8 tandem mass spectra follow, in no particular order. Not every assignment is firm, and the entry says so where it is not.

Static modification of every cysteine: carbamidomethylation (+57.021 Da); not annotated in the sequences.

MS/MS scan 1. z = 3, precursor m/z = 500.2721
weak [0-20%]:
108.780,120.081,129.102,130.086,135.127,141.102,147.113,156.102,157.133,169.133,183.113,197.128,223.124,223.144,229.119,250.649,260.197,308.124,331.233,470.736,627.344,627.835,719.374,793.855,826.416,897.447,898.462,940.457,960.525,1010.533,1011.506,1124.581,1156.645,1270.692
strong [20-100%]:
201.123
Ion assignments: 147.113 y1+ +K, 260.197 y2+ +L, 331.233 y3+ +A, 960.525 y8+, 1156.645 y10+ +PV, 1270.692 y11+ +N, 229.119 b2+ +DI, 129.102 y1-H2O+, 130.086 y1-NH3+, 201.123 a2+, 169.133 int. PV-CO, 197.128 int. PV, 120.081 immonium F
Candidate: DINPVFRNPDALK (99%)
Mods: none
Intensity explained: 80%

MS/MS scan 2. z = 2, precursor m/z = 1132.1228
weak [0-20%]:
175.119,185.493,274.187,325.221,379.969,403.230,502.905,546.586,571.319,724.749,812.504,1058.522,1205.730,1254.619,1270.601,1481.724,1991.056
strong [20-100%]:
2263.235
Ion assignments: 175.119 y1+ +R, 274.187 y2+ +V, 403.230 y3+ +E, 1058.522 y8+, 1270.601 y10+ +PD, 1205.730 b11+, 2263.235 parent+
Candidate: AVDILLLVRPDYTIYDEVR (90%)
Mods: none
Intensity explained: 87%

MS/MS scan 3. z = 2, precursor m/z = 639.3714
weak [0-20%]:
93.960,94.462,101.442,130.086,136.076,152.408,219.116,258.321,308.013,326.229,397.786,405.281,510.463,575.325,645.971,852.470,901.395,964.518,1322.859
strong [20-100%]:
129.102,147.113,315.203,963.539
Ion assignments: 147.113 y1+ +K, 315.203 y3+ +PA, 575.325 b5+, 963.539 b8+ +PYK, 129.102 y1-H2O+, 130.086 y1-NH3+, 136.076 immonium Y
Candidate: YGVVRPYKPAK (90%)
Mods: none
Intensity explained: 68%

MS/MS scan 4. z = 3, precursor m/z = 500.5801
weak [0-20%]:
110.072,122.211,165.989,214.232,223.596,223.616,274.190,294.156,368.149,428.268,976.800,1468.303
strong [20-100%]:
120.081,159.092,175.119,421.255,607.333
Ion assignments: 175.119 y1+ +R, 274.190 y2+ +V, 421.255 y3+ +F, 607.333 y4+ +W, 110.072 immonium H, 120.081 immonium F, 159.092 immonium W
Candidate: FMHSYNLWFVR (90%)
Mods: none
Intensity explained: 82%

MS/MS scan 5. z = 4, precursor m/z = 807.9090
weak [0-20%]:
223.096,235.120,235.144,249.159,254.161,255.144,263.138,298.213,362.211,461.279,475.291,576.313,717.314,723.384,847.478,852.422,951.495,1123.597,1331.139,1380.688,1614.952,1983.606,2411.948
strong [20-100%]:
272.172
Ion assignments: 272.172 y2+ +PR, 847.478 y7+, 1123.597 y9+ +EF, 298.213 b3+ +VVV, 461.279 b4+ +Y, 254.161 y2-H2O+, 255.144 y2-NH3+, 235.120 int. PH, 235.144 int. VY-CO, 263.138 int. VY, 362.211 int. VVY, 475.291 int. VVYI, 576.313 int. PHLID
Candidate: VVVYIGCGERGNEMTEVLVEFPHLIDPR (60%); alternatively anything else (40%)

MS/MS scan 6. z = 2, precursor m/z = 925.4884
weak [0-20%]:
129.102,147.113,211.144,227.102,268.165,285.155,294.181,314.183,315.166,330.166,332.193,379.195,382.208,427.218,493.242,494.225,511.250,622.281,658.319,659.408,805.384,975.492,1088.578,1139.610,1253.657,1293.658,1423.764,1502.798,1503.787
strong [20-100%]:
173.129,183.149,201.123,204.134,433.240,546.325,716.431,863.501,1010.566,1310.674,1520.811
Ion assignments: 147.113 y1+ +K, 204.134 y2+ +G, 332.193 y3+ +Q, 433.240 y4+ +T, 546.325 y5+ +I, 659.408 y6+ +L, 716.431 y7+ +G, 863.501 y8+ +F, 1010.566 y9+ +F, 1139.610 y10+ +E, 1253.657 y11+ +N, 1310.674 y12+ +G, 1423.764 y13+ +L, 1520.811 y14+ +P, 201.123 b2+ +SI, 330.166 b3+ +E, 427.218 b4+ +P, 129.102 y1-H2O+, 314.183 y3-H2O+, 315.166 y3-NH3+, 1293.658 y12-NH3+, 1502.798 y14-H2O+, 1503.787 y14-NH3+, 173.129 a2+, 183.149 int. PL-CO, 211.144 int. PL, 227.102 int. EP, 268.165 int. PLG, 285.155 int. LGN, 382.208 int. PLGN, 511.250 int. PLGNE, 658.319 int. PLGNEF
Candidate: SIEPLGNEFFGLITQGK (99%)
Mods: none
Intensity explained: 93%

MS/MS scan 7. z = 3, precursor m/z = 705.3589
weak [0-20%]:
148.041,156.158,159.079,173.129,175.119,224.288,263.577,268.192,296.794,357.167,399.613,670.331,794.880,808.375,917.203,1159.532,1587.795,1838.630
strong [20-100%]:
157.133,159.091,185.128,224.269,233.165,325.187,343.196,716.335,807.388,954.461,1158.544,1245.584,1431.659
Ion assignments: 175.119 y1+ +R, 670.331 y5+, 807.388 y6+ +H, 954.461 y7+ +F, 1158.544 y9+ +GF, 1245.584 y10+ +S, 1431.659 y11+ +W, 716.335 y11++, 185.128 b2+ +IA, 343.196 b4+ +GT, 325.187 b4-H2O+, 157.133 a2+, 159.091 immonium W
Candidate: IAGTLAGVWSGFFHNYAFR (99%)
Mods: none
Intensity explained: 74%

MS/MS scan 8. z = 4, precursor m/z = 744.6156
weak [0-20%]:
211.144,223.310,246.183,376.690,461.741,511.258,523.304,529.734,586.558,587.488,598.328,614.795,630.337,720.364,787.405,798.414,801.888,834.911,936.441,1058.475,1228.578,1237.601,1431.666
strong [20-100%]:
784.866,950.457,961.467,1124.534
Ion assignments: 246.183 y2+ +VK, 798.414 y6+, 961.467 y7+ +Y, 1124.534 y8+ +Y, 1237.601 y9+ +I, 950.457 b8+, 1228.578 b10+ +MF, 614.795 b10++, 211.144 int. PL
Candidate: AVIEDREHMFPLYHIYYFEEFVK (90%)
Mods: none
Intensity explained: 54%

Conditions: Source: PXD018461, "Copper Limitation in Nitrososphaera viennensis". The sample comes from Nitrososphaera viennensis EN76. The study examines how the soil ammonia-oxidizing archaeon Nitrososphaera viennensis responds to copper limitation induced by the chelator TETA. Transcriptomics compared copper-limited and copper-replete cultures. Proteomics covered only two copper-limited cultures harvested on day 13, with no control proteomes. Biomass filtered, bead-beating lysis, TRIzol protein extraction, methanol/acetone wash, in-solution Lys-C/trypsin digestion, desalting; 0.5 µg peptides on EASY-Spray C18, label-free DDA HCD on Q Exactive Plus. Protein digestion was performed with trypsin. Instrument used: Q Exactive Plus. Processing: isotope clusters collapsed and converted to charge 1; other peaks left as measured.